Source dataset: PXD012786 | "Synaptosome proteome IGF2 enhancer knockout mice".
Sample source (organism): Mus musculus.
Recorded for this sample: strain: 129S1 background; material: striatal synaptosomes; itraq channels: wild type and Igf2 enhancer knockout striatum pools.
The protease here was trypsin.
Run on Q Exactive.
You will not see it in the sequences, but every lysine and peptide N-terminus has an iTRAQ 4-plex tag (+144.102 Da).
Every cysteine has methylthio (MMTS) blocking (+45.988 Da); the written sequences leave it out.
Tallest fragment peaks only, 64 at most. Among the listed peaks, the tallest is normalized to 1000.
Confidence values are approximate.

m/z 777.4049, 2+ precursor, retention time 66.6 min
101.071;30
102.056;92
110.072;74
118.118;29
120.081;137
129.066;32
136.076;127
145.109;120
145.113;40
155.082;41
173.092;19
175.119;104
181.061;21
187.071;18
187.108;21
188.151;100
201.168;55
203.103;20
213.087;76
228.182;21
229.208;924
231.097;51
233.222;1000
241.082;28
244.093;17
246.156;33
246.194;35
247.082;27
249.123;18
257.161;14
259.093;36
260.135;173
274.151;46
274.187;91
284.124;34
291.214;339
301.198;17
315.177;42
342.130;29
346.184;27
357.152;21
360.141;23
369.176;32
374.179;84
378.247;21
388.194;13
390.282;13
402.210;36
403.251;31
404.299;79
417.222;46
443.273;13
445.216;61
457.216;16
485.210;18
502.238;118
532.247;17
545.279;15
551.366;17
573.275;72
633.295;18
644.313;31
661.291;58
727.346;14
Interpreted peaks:
291.214 → y1 +K
404.299 → y2 +I
551.366 → y3 +F
260.135 → b1 +D
374.179 → b2 +N
445.216 → b3 +A
502.238 → b4 +G
573.275 → b5 +A
644.313 → b6 +A
274.187 → y1-NH3
357.152 → b2-NH3
485.210 → b4-NH3
727.346 → b7-H2O
346.184 → a2
417.222 → a3
545.279 → a5
342.130 → int TEE-H2O
360.141 → int TEE
102.056 → imm(E)
120.081 → imm(F)
145.109 → cleaved tag
Candidate peptides:
#1 DNAGAATEEFIK, high
Elemental formula: C62[13C]6H108N16[15N]2O23 | Bonds covered: 9 of 11 | From protein: Fructose-bisphosphate aldolase C (Aldoc, P05063) | Position in protein: 319-330 | Species: Mus musculus | Observed mass: 1552.795 Da